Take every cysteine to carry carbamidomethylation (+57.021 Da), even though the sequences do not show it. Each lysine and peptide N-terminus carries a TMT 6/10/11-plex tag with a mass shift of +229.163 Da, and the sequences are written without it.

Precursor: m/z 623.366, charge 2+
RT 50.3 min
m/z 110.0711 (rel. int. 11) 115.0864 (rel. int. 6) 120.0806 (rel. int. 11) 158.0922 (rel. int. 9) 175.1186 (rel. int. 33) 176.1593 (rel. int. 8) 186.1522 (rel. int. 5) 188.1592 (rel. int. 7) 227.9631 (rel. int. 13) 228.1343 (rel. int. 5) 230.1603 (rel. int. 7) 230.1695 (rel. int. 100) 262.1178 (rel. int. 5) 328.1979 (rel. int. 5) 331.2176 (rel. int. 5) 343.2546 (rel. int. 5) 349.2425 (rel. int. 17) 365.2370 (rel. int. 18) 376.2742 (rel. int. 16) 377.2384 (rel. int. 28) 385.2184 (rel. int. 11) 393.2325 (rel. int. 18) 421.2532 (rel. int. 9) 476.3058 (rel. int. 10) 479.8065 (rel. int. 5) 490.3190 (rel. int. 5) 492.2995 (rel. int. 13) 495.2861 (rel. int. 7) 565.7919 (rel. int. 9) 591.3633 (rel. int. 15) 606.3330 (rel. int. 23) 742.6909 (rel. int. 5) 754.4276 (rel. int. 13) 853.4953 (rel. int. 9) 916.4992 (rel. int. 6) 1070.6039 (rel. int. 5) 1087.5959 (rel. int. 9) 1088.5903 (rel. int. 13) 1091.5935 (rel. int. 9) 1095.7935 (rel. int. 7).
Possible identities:
* YVYTGGK | 99%
Mods: only the fixed ones
Calculated monoisotopic mass: 1244.7171 Da
Intensity explained: 40%
Backbone bonds with an ion: 5 of 6
Measured neutral mass: 1244.717 Da
Stretches of unproven order: none
Ions assigned:
| m/z | ion |
|---|---|
| 230.17 | cleaved tag |
| 365.24 | a1 |
| 393.23 | b1 |
| 376.27 | y1 |
| 591.36 | y4 |
| 754.43 | y5 |
| 492.30 | b2 |
| 853.50 | y6 |
| 490.32 | y3 |

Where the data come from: Organism of origin: Drosophila melanogaster. Sample details: material: embryos; time: 18-24 h after egg laying; extract: anti-HA immunoprecipitation; mixed conditions: BRWD3-HA IP and Oregon-R control IP, 3 replicates each. Peptides were generated by digestion with trypsin. Spectra from Orbitrap Fusion, fragmentation method HCD.